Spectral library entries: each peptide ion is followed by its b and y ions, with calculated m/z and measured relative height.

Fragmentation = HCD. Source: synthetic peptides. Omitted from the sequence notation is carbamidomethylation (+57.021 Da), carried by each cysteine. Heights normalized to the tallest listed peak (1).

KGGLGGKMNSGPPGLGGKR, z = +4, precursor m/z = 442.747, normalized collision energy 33
175.119;0.37 y1
180.621;0.05 y3++
186.124;0.07 b2
209.132;0.18 y4++
243.145;0.04 b3
265.674;0.09 y5++
303.214;0.02 y2
329.840;0.02 b11+++
342.711;0.11 y7++
360.235;0.11 y3
362.190;0.02 b12+++
391.238;0.33 y8++
413.251;0.04 b5
417.257;1.00 y4
419.748;0.09 y9++
422.229;0.07 b9++
463.264;0.11 y10++
465.745;0.03 b10++
470.272;0.08 b6
494.256;0.30 b11++
509.280;0.02 y16+++
520.286;0.08 y11++
528.288;0.03 y17+++
530.341;0.17 y5
542.782;0.10 b12++
547.295;0.04 y18+++
585.806;0.04 y12++
587.362;0.38 y6
591.308;0.03 b13++
598.367;0.08 b7
619.819;0.26 b14++
684.415;0.61 y7
706.875;0.05 y15++
781.468;0.05 y8
838.489;0.03 y9

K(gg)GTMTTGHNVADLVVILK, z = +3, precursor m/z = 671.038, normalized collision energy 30
147.113;0.59 y1
260.197;0.64 y2
300.167;0.29 b2
373.281;0.34 y3
401.214;0.13 b3
464.719;0.56 b8++
472.349;0.19 y4
521.740;0.65 b9++
532.255;0.11 b4
571.275;0.42 b10++
571.418;0.09 y5
606.793;0.18 b11++
610.872;0.19 y11++
639.382;0.13 y12++
664.307;0.57 b12++
684.502;0.17 y6
689.906;0.13 y13++
720.849;0.97 b13++
734.350;0.12 b6
740.430;0.37 y14++
770.383;1.00 b14++
791.372;0.35 b7
799.529;0.29 y7
805.950;0.31 y15++
819.917;0.46 b15++
856.474;0.40 y16++
870.566;0.73 y8
876.459;0.31 b16++
884.985;0.70 y17++
928.431;0.08 b8
969.634;0.32 y9
1083.677;0.34 y10

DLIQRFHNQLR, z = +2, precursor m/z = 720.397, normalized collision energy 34
175.119;0.89 y1
229.118;0.16 b2
288.203;0.09 y2
342.202;0.06 b3
455.748;0.04 b7++
512.770;0.09 b8++
530.305;0.10 y4
549.799;0.05 y8++
576.799;0.15 b9++
606.341;0.05 y9++
626.362;0.07 b5
633.341;0.04 b10++
662.883;1.00 y10++
667.363;0.11 y5
773.430;0.06 b6
814.432;0.19 y6
910.489;0.06 b7
1024.532;0.04 b8
1265.675;0.04 b10

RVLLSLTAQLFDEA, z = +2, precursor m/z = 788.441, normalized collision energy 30
219.098;0.11 y2
256.177;0.03 b2
334.124;0.12 y3
369.261;0.07 b3
392.258;0.09 b7++
427.777;0.09 b8++
481.193;0.12 y4
482.345;0.17 b4
491.806;0.16 b9++
548.348;0.27 b10++
569.377;0.11 b5
594.277;0.07 y5
682.461;0.30 b6
722.336;0.03 y6
783.509;0.36 b7
854.546;0.30 b8
982.604;1.00 b9
1095.688;0.59 b10
1242.757;0.33 b11
1357.784;0.21 b12

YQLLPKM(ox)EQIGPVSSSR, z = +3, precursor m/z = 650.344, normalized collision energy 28
175.119;0.03 y1
292.129;0.75 b2
316.672;0.16 y6++
345.182;0.08 y7++
349.183;0.04 y3
405.213;0.44 b3
436.215;0.17 y4
518.297;0.11 b4
535.283;0.09 y5
574.294;0.09 b9++
632.336;0.45 y6
667.840;0.04 y12++
689.358;0.74 y7
716.367;1.00 y13++
772.909;0.31 y14++
802.442;0.24 y8
829.451;0.45 y15++
930.500;0.04 y9
1019.523;0.03 b8
1059.543;0.05 y10
1147.582;0.06 b9
1206.578;0.03 y11
1317.687;0.02 b11
1431.726;0.02 y13

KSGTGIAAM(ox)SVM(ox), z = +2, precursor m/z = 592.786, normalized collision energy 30
166.053;1.00 y1
216.134;0.01 b2
265.122;0.19 y2
343.695;0.03 b8++
352.154;0.09 y3
374.203;0.02 b4
417.213;0.10 b9++
431.225;0.02 b5
460.729;0.07 b10++
499.189;0.06 y4
544.309;0.22 b6
570.226;0.04 y5
615.346;0.13 b7
641.263;0.04 y6
686.383;0.14 b8
833.419;0.12 b9
920.451;0.18 b10
1019.519;0.26 b11

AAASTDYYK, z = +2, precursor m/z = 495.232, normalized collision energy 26
143.081;0.66 b2
147.113;0.03 y1
214.119;0.13 b3
301.151;0.02 b4
310.176;0.06 y2
388.677;0.01 y6++
424.195;0.04 y7++
459.714;0.02 y8++
473.239;0.06 y3
588.266;0.06 y4
689.314;0.18 y5
776.346;0.51 y6
847.383;1.00 y7
918.420;0.12 y8

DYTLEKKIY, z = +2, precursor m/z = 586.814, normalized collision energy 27
182.081;0.67 y1
279.098;0.61 b2
295.165;0.29 y2
380.145;0.51 b3
397.245;0.10 y6++
423.260;0.18 y3
439.735;0.05 b7++
447.768;1.00 y7++
493.229;0.09 b4
496.277;0.89 b8++
529.300;0.65 y8++
551.355;0.29 y4
622.272;0.10 b5
680.398;0.39 y5
750.367;0.03 b6
793.482;0.40 y6
878.462;0.46 b7
894.529;0.56 y7
991.546;0.25 b8

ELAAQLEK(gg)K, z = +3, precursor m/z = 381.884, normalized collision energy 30
147.113;0.17 y1
195.129;0.01 y2++
243.134;0.17 b2
314.171;0.08 b3
316.192;0.05 y4++
380.222;0.10 y5++
385.208;0.07 b4
389.251;0.80 y2
415.740;0.12 y6++
451.259;0.03 y7++
513.267;0.06 b5
518.293;0.58 y3
631.377;1.00 y4
759.436;0.15 y5
830.473;0.06 y6
901.510;0.01 y7

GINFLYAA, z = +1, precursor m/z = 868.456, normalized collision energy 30
171.113;0.21 b2
285.156;1.00 b3
324.155;0.05 y3
432.224;0.63 b4
545.308;0.12 b5
708.372;0.06 b6
779.409;0.03 b7

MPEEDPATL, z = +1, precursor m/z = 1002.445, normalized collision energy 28
229.101;0.07 b2
233.150;0.07 y2
304.187;0.02 y3
358.143;0.11 b3
401.239;0.47 y4
487.186;0.13 b4
516.266;0.07 y5
602.213;1.00 b5
699.265;0.03 b6
770.303;0.27 b7